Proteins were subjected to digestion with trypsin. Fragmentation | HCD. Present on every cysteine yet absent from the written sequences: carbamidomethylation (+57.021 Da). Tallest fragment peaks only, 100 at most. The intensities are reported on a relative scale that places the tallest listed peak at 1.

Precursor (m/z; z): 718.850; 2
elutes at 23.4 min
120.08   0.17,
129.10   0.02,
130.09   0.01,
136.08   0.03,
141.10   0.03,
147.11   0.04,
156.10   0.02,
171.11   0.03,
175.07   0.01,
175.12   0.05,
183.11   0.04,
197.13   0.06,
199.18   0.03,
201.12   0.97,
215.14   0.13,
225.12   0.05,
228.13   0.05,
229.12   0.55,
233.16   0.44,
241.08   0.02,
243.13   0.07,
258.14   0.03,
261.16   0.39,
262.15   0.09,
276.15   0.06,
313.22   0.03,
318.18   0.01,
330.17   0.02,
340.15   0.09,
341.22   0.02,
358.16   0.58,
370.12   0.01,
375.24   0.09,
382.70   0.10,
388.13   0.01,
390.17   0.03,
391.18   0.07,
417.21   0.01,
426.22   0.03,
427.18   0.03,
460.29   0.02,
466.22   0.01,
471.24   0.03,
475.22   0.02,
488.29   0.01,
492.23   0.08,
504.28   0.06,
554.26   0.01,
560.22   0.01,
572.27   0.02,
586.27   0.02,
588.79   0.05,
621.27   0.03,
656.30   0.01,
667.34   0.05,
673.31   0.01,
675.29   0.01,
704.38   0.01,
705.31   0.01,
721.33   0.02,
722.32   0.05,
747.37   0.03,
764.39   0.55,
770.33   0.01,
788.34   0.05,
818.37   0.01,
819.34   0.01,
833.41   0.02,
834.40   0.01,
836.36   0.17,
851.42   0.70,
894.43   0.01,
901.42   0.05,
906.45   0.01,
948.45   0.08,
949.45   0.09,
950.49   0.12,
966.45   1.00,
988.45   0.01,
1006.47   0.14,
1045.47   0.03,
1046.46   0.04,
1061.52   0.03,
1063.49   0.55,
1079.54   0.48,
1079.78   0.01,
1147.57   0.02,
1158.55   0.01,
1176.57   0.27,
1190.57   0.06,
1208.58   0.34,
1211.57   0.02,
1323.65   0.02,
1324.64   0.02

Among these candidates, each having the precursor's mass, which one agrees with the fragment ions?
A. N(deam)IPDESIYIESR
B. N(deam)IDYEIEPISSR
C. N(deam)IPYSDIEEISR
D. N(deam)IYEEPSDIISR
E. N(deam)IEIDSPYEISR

Option E.

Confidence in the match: 99%
Assigned peaks:
* 175.12 = y1
* 262.15 = y2
* 375.24 = y3
* 504.28 = y4
* 667.34 = y5
* 764.39 = y6
* 382.70 = y6^2
* 851.42 = y7
* 426.22 = y7^2
* 966.45 = y8
* 1079.54 = y9
* 1208.58 = y10
* 229.12 = b2
* 358.16 = b3
* 471.24 = b4
* 586.27 = b5
* 673.31 = b6
* 747.37 = y6-17
* 833.41 = y7-18
* 834.40 = y7-17
* 417.21 = y7-18^2
* 948.45 = y8-18
* 1061.52 = y9-18
* 1190.57 = y10-18
* 340.15 = b3-18
* 201.12 = a2
* 330.17 = a3
* 215.14 = IE-28 internal
* 225.12 = IE-18 internal
* 243.13 = IE internal
* 390.17 = PYE internal
* 136.08 = imm Y
* 949.45 = y8-18+i